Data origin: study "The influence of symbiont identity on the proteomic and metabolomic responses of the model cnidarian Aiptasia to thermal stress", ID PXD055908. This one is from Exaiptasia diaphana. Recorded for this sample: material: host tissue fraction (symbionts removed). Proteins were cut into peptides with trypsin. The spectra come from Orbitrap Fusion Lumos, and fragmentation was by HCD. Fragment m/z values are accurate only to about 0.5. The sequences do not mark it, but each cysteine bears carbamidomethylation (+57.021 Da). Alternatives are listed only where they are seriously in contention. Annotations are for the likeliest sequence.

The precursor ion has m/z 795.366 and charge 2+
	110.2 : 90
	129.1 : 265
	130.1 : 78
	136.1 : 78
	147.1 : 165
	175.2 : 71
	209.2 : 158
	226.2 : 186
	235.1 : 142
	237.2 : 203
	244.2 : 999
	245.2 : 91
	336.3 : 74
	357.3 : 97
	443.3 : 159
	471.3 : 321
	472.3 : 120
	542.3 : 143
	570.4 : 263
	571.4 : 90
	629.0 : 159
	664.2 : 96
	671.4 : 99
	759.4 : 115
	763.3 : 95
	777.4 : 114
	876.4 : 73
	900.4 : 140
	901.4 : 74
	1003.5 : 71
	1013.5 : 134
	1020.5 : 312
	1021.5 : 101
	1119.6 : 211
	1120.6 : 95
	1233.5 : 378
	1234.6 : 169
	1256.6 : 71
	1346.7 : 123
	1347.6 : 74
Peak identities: {"147.1": "y1 +K", "244.2": "y2 +P", "357.3": "y3 +I", "472.3": "y4 +D", "759.4": "y7 +GDD", "1020.5": "y9 +TC", "1119.6": "y10 +V", "1256.6": "y11 +H", "629.0": "y11 2+", "235.1": "b2 +YA", "471.3": "b4 +VH", "570.4": "b5 +V", "671.4": "b6 +T", "1233.5": "b11", "1346.7": "b12 +I", "129.1": "y1-H2O", "226.2": "y2-H2O", "443.3": "a4", "542.3": "a5", "110.2": "Imm-H", "571.4": "b5 isotope", "1021.5": "y9 isotope", "1120.6": "y10 isotope", "1234.6": "b11 isotope", "1347.6": "b12 isotope"}
Proposed sequence: YAVHVTCGDDDIPK
P(correct): 99%
Matched intensity: 76% | Bond coverage: 10 of 13 | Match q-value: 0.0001 | Neutral mass: 1588.717 Da | Stretches of unproven order: Y1-A2, G8-D10